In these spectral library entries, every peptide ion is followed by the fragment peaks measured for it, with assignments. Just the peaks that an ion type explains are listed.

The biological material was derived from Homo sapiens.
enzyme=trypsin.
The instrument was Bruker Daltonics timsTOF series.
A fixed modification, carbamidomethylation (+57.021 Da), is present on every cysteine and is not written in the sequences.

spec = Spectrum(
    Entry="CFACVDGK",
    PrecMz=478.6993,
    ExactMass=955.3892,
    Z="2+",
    data={280.110: (3776, "a2"), 308.103: (513, "b2"), 319.159: (1101, "y3"), 361.133: (253, "b3-H2O"), 375.131: (529, "internal-CVD"), 379.143: (1045, "b3"), 398.685: (263, "y7^2"), 418.227: (1278, "y4"), 446.168: (358, "internal-ACVD"), 469.693: (930, "parent-H2O^2"), 539.172: (431, "b4"), 561.223: (325, "y5-NH3"), 578.258: (5444, "y5"), 631.287: (424, "y6-H2O"), 649.293: (9999, "y6"), 796.362: (2727, "y7")}
)
Chance of being right: 0.98

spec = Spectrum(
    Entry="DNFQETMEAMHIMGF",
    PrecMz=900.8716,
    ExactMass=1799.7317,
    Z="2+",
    data={230.076: (2261, "b2"), 276.131: (2319, "internal-FQ"), 354.141: (4060, "y3"), 360.124: (939, "b3-NH3"), 377.143: (4980, "b3"), 453.224: (2074, "internal-AMHI"), 467.229: (1223, "y4"), 488.181: (1056, "b4-NH3"), 505.198: (6879, "b4"), 604.292: (4951, "y5"), 617.217: (2925, "b5-NH3"), 634.244: (9735, "b5"), 667.760: (3503, "b11^2"), 703.794: (3386, "y12-H2O^2"), 717.281: (2661, "b6-H2O"), 718.271: (2152, "b6-NH3"), 724.299: (5136, "b12^2"), 735.290: (7104, "b6"), 735.327: (8578, "y6"), 777.327: (939, "y13-H2O^2"), 786.336: (3396, "y13^2"), 806.364: (9999, "y7"), 818.327: (1937, "b14^2"), 848.316: (1076, "b7-H2O"), 866.339: (949, "b7"), 891.867: (2251, "parent-H2O^2"), 892.359: (4658, "parent-NH3^2"), 935.409: (2768, "y8"), 995.370: (1379, "b8"), 1066.435: (5732, "y9"), 1167.496: (3767, "y10"), 1296.542: (5849, "y11"), 1424.595: (1301, "y12")}
)
Chance of being right: 0.99